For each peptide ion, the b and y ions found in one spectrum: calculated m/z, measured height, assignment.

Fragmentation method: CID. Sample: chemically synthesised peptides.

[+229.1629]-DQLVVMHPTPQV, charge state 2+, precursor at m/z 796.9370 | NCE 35
343.198	50 (y3)
345.197	10 (b1)
444.245	5 (y4)
473.256	4 (b2)
526.792	25 (b7(2+))
541.298	22 (y5)
560.813	1 (y10(2+))
575.318	5 (b8(2+))
586.340	8 (b3)
624.842	3 (y11(2+))
625.842	49 (b9(2+))
674.368	4 (b10(2+))
678.357	9 (y6)
685.408	31 (b4)
738.398	46 (b11(2+))
784.477	27 (b5)
809.397	3 (y7)
908.466	7 (y8)
915.517	74 (b6)
1007.534	4 (y9)
1052.576	100 (b7)
1120.618	1 (y10)
1149.629	2 (b8)
1248.677	5 (y11)
1250.677	35 (b9)

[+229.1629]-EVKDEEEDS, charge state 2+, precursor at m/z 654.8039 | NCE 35
221.077	28 (y2)
350.119	2 (y3)
426.167	6 (y7(2+))
475.701	1 (y8(2+))
479.162	4 (y4)
480.248	10 (b6(2+))
544.769	34 (b7(2+))
586.376	14 (b3)
602.283	100 (b8(2+))
608.205	3 (y5)
701.403	4 (b4)
723.232	5 (y6)
830.446	8 (b5)
959.488	14 (b6)

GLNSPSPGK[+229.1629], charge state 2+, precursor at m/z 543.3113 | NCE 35
171.113	2 (b2)
285.156	3 (b3)
309.195	2 (y4(2+))
357.721	26 (y5(2+))
372.188	28 (b4)
376.276	6 (y1)
401.237	18 (y6(2+))
433.297	6 (y2)
458.258	9 (y7(2+))
469.241	4 (b5)
514.801	2 (y8(2+))
530.350	43 (y3)
556.273	9 (b6)
617.382	14 (y4)
653.325	1 (b7)
710.347	2 (b8)
714.435	100 (y5)
801.467	8 (y6)